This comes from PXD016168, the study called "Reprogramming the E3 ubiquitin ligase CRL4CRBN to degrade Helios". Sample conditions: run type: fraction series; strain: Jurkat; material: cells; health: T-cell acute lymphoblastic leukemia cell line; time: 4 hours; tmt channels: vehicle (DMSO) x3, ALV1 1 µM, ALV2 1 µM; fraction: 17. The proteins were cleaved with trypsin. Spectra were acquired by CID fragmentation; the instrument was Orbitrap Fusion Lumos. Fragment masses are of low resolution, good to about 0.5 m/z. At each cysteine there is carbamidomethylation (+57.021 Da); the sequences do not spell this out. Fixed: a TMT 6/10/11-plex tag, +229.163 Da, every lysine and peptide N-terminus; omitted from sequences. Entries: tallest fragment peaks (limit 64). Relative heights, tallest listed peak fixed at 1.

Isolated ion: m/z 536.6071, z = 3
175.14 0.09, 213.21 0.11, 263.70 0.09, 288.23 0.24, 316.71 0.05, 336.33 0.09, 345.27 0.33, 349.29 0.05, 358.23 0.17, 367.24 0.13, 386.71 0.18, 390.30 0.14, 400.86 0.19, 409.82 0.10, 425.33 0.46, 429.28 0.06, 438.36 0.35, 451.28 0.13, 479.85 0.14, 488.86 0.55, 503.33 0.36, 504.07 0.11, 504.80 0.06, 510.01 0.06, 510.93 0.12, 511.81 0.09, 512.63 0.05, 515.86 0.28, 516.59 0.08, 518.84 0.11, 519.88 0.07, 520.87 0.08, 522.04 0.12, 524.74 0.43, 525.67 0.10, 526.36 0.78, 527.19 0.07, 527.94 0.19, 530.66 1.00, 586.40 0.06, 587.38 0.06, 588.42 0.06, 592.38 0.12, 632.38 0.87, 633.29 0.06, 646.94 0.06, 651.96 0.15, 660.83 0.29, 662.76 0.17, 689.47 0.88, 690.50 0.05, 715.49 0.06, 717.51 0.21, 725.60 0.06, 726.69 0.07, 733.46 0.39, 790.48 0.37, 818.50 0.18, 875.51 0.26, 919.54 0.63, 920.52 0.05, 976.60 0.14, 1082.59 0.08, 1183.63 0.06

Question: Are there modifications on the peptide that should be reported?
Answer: The answer is no.

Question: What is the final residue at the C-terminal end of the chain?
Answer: R (arginine).

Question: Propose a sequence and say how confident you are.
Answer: CLETGEYTHIR [near certain, 99%]

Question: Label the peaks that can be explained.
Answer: 175.14 = y1 | 288.23 = y2 | 425.33 = y3 | 213.21 = y3^2+ | 526.36 = y4 | 263.70 = y4^2+ | 689.47 = y5 | 345.27 = y5^2+ | 818.50 = y6 | 409.82 = y6^2+ | 875.51 = y7 | 438.36 = y7^2+ | 976.60 = y8 | 488.86 = y8^2+ | 390.30 = b1 | 503.33 = b2 | 632.38 = b3 | 316.71 = b3^2+ | 733.46 = b4 | 367.24 = b4^2+ | 790.48 = b5 | 919.54 = b6 | 1082.59 = b7 | 1183.63 = b8 | 592.38 = b8^2+ | 660.83 = b9^2+ | 717.51 = b10^2+ | 336.33 = y5-H2O^2+ | 429.28 = y7-H2O^2+ | 479.85 = y8-H2O^2+ | 715.49 = b4-H2O | 451.28 = b6-H2O^2+ | 651.96 = b9-H2O^2+ | 530.66 = parent-H2O^3+ | 527.19 = y4 isotope | 633.29 = b3 isotope | 690.50 = y5 isotope | 920.52 = b6 isotope

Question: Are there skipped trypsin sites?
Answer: The peptide contains none.

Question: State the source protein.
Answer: THO complex subunit 2 (THOC2, Q8NI27), residues 1111 to 1121.